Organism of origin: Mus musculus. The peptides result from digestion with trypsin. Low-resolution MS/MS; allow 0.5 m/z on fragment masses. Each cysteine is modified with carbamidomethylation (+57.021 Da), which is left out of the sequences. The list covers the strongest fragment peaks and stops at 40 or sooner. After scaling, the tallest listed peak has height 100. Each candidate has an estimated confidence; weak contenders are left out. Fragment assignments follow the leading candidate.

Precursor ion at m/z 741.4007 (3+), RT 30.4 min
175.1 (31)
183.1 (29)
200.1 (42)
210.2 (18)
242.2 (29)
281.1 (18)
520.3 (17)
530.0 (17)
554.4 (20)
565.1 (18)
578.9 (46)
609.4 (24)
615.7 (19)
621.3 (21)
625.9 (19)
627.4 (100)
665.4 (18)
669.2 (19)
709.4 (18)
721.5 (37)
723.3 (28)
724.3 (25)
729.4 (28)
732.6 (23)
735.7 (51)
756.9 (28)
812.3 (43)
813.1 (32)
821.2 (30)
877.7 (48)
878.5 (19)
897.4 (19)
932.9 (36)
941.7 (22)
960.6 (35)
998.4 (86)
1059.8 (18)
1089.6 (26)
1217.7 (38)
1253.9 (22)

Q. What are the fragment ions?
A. 175.1: y1 +R | 615.7: y5 | 960.6: y8 +SEE | 1089.6: y9 +E | 1217.7: y10 +K | 609.4: y10(2+) | 721.5: y12(2+) +SH | 756.9: y13(2+) +A | 821.2: y14(2+) +Q | 877.7: y15(2+) +L | 941.7: y16(2+) +Q | 998.4: y17(2+) +L | 210.2: b2-18 | 200.1: a2 | 554.4: a5 or b15-18(3+) | 735.7: parent-18(3+)

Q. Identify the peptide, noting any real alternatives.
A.
#1 QVLQLQASHKESEEALQKR (99%)

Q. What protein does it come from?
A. Ribosome-binding protein 1 (Rrbp1, Q99PL5), residues 1068 to 1086 (not unique: other genes encoding it, 1).